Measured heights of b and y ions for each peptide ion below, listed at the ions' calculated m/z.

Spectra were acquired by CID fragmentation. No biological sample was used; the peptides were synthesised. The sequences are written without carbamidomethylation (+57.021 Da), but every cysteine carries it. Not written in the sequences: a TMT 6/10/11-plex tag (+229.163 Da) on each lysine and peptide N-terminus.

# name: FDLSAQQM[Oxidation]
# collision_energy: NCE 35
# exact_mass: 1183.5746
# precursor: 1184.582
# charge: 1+
377.239 = 3 = b1
492.266 = 38 = b2
493.208 = 1 = y4
605.350 = 20 = b3
692.382 = 28 = b4
693.324 = 3 = y6
763.419 = 37 = b5
808.351 = 2 = y7
891.477 = 74 = b6
1019.536 = 100 = b7

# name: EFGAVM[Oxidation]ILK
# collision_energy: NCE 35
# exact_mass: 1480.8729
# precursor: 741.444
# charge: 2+
359.213 = 27 = b1
375.243 = 2 = y4(2+)
376.276 = 100 = y1
488.807 = 2 = y7(2+)
489.360 = 33 = y2
506.281 = 21 = b2
562.341 = 10 = y8(2+)
563.303 = 14 = b3
602.444 = 20 = y3
634.340 = 32 = b4
733.408 = 38 = b5
749.479 = 10 = y4
848.548 = 13 = y5
880.444 = 14 = b6
919.585 = 6 = y6
976.606 = 13 = y7
993.528 = 16 = b7
1106.612 = 28 = b8
1123.675 = 21 = y8

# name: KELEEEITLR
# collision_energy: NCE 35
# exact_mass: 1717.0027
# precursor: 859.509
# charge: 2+
288.203 = 8 = y2
316.192 = 3 = y5(2+)
389.251 = 10 = y3
502.335 = 56 = y4
544.324 = 24 = b5(2+)
587.428 = 51 = b1
608.845 = 100 = b6(2+)
631.377 = 71 = y5
665.387 = 71 = b7(2+)
715.911 = 60 = b8(2+)
716.471 = 71 = b2
760.420 = 67 = y6
772.453 = 46 = b9(2+)
829.555 = 75 = b3
889.463 = 10 = y7
958.597 = 65 = b4
1002.547 = 49 = y8
1087.640 = 76 = b5
1131.589 = 40 = y9
1216.682 = 79 = b6
1329.767 = 31 = b7
1430.814 = 14 = b8
1543.898 = 25 = b9

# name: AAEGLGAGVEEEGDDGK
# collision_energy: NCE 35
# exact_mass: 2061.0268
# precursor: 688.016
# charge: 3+
301.207 = 4 = b1
372.244 = 5 = b2
376.276 = 34 = y1
425.211 = 7 = y6(2+)
433.297 = 53 = y2
489.733 = 10 = y7(2+)
501.287 = 9 = b3
548.324 = 34 = y3
554.254 = 11 = y8(2+)
558.308 = 5 = b4
603.788 = 8 = y9(2+)
632.299 = 11 = y10(2+)
663.351 = 37 = y4
667.817 = 29 = y11(2+)
671.393 = 100 = b5
696.328 = 1 = y12(2+)
720.373 = 79 = y5
728.414 = 21 = b6
752.870 = 1 = y13(2+)
781.381 = 4 = y14(2+)
799.451 = 41 = b7
845.902 = 3 = y15(2+)
849.415 = 27 = y6
856.473 = 21 = b8
955.541 = 60 = b9
978.458 = 14 = y7
1084.584 = 25 = b10
1107.500 = 13 = y8
1213.626 = 10 = b11
1342.669 = 1 = b12